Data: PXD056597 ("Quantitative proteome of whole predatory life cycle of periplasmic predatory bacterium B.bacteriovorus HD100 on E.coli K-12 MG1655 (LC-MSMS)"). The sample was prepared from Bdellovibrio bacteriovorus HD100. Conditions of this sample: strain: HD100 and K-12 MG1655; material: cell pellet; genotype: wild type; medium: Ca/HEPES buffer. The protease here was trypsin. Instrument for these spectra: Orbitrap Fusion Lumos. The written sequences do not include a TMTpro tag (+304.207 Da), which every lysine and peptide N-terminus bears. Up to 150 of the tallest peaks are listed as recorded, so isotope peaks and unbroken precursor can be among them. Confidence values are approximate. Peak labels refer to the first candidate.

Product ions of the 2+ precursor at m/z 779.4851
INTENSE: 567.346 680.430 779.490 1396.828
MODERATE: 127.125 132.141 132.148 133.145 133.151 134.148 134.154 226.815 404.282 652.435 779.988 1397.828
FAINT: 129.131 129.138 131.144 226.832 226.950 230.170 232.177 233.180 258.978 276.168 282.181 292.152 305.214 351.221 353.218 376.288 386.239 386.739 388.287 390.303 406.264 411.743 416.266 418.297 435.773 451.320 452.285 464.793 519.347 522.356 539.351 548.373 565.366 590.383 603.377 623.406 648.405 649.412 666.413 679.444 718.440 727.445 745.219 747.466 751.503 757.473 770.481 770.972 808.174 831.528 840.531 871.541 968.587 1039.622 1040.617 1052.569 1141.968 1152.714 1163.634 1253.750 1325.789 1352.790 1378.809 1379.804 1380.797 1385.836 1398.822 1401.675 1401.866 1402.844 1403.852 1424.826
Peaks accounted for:
127.125 tag reporter
129.131 tag reporter
129.138 tag reporter
131.144 tag reporter
132.141 tag reporter
132.148 tag reporter
133.145 tag reporter
133.151 tag reporter
134.148 tag reporter
134.154 tag reporter
276.168 y2+
305.214 tag ion
406.264 b1+
519.347 b2+
590.383 b3+
718.440 b4+
727.445 y7+
770.481 precursor-H2O++
770.972 precursor-NH3++
779.490 precursor++
779.988 precursor++ iso1
831.528 b5+
840.531 y8+
968.587 y9+
1039.622 y10+
1040.617 y10+ iso1
1152.714 y11+
Best candidate: TLAQLPALAVTR, probability 90%
Chemical formula: C64[13C]7H125N17[15N]2O19 | Calculated mass: 1556.9575 Da | Protein match: Serine protease, subtilase family (Bd1444, Q6MN19) | Protein positions: 742-753 | Order not fixed by the main ion series: P6-V10, T11-R12